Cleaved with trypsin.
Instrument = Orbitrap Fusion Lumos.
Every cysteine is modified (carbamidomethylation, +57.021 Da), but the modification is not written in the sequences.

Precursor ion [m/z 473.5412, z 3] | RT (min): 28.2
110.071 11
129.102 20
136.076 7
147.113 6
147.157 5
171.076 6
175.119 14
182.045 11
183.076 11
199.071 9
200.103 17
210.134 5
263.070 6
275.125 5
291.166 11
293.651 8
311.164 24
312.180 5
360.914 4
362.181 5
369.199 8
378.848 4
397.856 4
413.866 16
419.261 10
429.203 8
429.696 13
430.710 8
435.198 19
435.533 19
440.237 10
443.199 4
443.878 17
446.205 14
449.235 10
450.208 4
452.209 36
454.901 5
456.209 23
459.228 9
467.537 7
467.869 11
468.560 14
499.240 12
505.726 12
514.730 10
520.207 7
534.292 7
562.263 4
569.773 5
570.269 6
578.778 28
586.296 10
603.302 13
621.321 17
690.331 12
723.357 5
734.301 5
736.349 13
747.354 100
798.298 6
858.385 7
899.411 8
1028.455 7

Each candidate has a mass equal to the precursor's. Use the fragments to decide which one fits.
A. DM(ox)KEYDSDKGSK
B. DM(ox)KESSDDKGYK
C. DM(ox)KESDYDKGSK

Candidate A. Number of matched b and y ions: 16 for A, 8 for B and 12 for C.

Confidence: secure
Fragment ions:
147.113: y1+
291.166: y3+
419.261: y4+
210.134: y4++
534.292: y5+
621.321: y6+
311.164: y6++
736.349: y7+
899.411: y8+
450.208: y8++
1028.455: y9+
514.730: y9++
578.778: y10++
435.198: y11+++
263.070: b2+
520.207: b4+
798.298: b6+
129.102: y1-H2O+
505.726: y9-H2O++
569.773: y10-H2O++
570.269: y10-NH3++
199.071: b2-CH4SO+
456.209: b4-CH4SO+
734.301: b6-CH4SO+
452.209: parent-CH4SO+++
467.537: parent-H2O+++
467.869: parent-NH3+++
136.076: immonium Y
435.533: y11+++ M+1